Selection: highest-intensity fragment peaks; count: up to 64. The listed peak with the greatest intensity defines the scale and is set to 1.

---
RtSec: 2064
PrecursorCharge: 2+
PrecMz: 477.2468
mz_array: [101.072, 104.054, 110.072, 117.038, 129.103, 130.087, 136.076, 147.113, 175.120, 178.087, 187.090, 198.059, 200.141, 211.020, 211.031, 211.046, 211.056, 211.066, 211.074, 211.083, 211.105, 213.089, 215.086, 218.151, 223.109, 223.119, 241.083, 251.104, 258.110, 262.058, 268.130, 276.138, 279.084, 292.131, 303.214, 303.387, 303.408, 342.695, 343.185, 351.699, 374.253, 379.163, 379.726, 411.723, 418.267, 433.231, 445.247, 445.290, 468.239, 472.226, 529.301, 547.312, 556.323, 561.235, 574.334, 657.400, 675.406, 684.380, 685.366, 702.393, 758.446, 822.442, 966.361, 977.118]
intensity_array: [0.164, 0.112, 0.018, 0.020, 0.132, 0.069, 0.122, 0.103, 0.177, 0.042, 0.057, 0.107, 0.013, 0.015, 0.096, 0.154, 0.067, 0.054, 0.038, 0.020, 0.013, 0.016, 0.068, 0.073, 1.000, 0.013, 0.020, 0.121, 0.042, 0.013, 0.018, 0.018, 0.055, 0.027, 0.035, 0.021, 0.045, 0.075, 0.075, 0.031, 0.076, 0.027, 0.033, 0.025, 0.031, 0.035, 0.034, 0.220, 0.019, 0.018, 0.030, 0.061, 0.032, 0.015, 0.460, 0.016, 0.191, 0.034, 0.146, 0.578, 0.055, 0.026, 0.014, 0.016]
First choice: MM(+15.99)KETVAK
Probability correct: 0.90
Mods: oxidation on M2
Molecular formula: C39H72N10O13S2
Calculated mass: 952.4722 Da
Matched intensity: 21%
Bonds covered: 6 of 7
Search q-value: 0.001
Stretches of unproven order: T5-V6
Peaks accounted for:
m/z 147.113: y1
m/z 218.151: y2
m/z 418.267: y4
m/z 547.312: y5
m/z 675.406: y6
m/z 822.442: y7
m/z 411.723: y7^2
m/z 279.084: b2
m/z 129.103: y1-18
m/z 130.087: y1-17
m/z 200.141: y2-18
m/z 529.301: y5-18
m/z 657.400: y6-18
m/z 758.446: y7-64
m/z 379.726: y7-64^2
m/z 215.086: b2-64
m/z 472.226: b4-64
m/z 445.247: precursor-64^2
m/z 468.239: precursor-18^2
m/z 104.054: Imm-M
Likely co-fragmented peptide: SYQEAAKR, 2+, precursor 476.75. Ions: y1 175.120, b2 251.104, y2 303.214, y3 374.253, b3 379.163, y4 445.290, y5 574.334, y6 702.393

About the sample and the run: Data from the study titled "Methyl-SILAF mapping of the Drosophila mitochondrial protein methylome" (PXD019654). Source organism: Drosophila melanogaster. Digestion: trypsin. The fragmentation method was HCD.